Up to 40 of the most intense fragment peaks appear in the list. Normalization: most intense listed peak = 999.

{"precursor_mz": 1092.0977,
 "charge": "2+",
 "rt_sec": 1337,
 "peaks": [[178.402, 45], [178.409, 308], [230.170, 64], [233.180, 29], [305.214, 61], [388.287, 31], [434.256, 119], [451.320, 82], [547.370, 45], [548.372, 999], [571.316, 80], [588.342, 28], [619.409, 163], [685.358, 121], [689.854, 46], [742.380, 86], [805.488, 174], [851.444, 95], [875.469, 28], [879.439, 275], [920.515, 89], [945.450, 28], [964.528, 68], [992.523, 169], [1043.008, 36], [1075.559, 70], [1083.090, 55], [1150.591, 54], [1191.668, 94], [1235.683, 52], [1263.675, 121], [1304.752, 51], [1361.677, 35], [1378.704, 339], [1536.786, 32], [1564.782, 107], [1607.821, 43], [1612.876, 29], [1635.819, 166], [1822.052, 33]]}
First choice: [TMTpro]-EHNGHITGIDWAPK[TMTpro]
Confidence: very high, 99%
Elemental formula: C86[13C]14H153N23[15N]4O27
Calculated mass: 2182.1780 Da
Mass error: +1.3 ppm
Backbone bonds with an ion: 12 of 13
Taxon: Homo sapiens
Order not fixed by the main ion series: T7-G8
Interpreted peaks: 451.320 y1+, 548.372 y2+, 619.409 y3+, 805.488 y4+, 920.515 y5+, 1191.668 y8+, 1304.752 y9+, 1612.876 y12+, 875.469 y13++, 434.256 b1+, 571.316 b2+, 685.358 b3+, 742.380 b4+, 879.439 b5+, 992.523 b6+, 1150.591 b8+, 1263.675 b9+, 1378.704 b10+, 689.854 b10++, 1564.782 b11+, 1635.819 b12+, 1075.559 b7-H2O+, 1361.677 b10-NH3+, 851.444 a5+, 964.528 a6+, 1235.683 a9+, 1536.786 a11+, 1607.821 a12+, 1083.090 precursor-H2O++, 305.214 whole tag

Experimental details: The biological material was derived from Homo sapiens. Digest: trypsin. MS/MS on Orbitrap Fusion Lumos, fragmentation by HCD.